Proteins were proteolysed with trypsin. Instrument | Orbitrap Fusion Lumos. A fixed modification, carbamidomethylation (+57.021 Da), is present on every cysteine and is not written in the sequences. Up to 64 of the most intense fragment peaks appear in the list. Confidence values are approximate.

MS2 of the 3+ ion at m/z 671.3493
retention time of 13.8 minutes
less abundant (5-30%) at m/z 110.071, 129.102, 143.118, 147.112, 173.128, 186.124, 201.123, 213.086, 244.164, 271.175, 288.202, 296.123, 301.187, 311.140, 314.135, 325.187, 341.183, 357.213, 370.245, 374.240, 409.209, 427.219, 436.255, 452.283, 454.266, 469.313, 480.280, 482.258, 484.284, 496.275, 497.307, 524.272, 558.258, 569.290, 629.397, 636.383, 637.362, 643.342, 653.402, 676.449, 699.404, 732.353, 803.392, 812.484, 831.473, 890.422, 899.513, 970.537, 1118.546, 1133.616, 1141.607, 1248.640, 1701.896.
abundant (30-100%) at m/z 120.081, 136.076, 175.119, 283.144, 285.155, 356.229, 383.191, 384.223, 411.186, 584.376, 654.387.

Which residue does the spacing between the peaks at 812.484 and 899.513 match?
The step is 87.029; serine (S) has residue mass 87.032 and matches it.

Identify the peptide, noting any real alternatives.
FYPDKIDYASLDPLNIK, probability 99%

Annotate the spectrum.
584.376 → y5
283.144 → a2
136.076 → imm Y
120.081 → imm F
356.229 → y3-H2O
1701.896 → y15
699.404 → y6
129.102 → y1-H2O
454.266 → int(PDKI)
569.290 → int(PDKID)
325.187 → int(PLN)
341.183 → int(PDK)
1248.640 → y11
899.513 → y8
732.353 → int(PDKIDY)
1133.616 → y10
374.240 → y3
311.140 → b2
812.484 → y7
469.313 → y4-H2O
244.164 → y4++
357.213 → y3-NH3
147.112 → y1

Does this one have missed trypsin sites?
Yes; the enzyme missed 1, after K5.

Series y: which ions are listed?
y1, y3, y4, y5, y6, y7, y8, y10, y11 and y15.